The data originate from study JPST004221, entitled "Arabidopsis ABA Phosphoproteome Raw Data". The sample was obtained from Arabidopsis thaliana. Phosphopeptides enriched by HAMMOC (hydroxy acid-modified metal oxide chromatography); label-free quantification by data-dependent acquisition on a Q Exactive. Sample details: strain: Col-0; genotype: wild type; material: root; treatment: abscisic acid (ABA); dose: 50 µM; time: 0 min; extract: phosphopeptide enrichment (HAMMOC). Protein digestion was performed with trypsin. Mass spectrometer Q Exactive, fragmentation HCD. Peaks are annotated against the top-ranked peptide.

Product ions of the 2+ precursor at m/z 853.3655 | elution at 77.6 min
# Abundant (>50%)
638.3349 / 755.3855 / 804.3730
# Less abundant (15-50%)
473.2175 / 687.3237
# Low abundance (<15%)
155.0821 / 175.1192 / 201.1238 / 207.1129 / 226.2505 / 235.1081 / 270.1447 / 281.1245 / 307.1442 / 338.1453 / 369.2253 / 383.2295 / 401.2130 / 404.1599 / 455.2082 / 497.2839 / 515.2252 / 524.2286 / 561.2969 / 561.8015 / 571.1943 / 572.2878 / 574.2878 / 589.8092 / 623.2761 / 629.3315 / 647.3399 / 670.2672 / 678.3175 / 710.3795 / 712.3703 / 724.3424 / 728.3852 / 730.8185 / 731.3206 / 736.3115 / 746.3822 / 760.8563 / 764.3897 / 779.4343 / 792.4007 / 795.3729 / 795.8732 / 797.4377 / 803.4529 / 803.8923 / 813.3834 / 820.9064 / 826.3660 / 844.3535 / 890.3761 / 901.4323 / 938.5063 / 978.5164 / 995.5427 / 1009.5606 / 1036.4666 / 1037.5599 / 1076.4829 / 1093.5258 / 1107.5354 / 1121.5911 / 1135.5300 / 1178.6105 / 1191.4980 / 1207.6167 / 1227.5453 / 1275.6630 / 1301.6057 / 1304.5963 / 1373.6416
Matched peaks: internal PG at 155.0821, a(2) at 207.1129, b(2) at 235.1081, y(2) at 307.1442, y(4)-98 at 473.2175, b(6)-98 at 515.2252, y(4) at 571.1943, y(5)-98 at 572.2878, y(5) at 670.2672, y(13)-98^2+ at 687.3237, y(6)-98 at 728.3852, b(14)-98^2+ at 731.3206, y(13)^2+ at 736.3115, y(14)-98^2+ at 760.8563, parent-98^2+ at 804.3730, y(6) at 826.3660, parent-18^2+ at 844.3535, y(9)-98 at 995.5427, b(10) at 1036.4666, b(11)-98 at 1037.5599, y(9) at 1093.5258, a(11) at 1107.5354, b(11) at 1135.5300, b(13)-98 at 1301.6057, y(13)-98 at 1373.6416
Putative IDs:
- SFPGGS[Phospho]GPIRVPS[Phospho]C[Carbamidomethyl]K (prob. 0.99)
Monoisotopic mass: 1704.7096 Da
Precursor mass error: +4.0 ppm
Matched intensity: 52%
Measured neutral mass: 1704.716 Da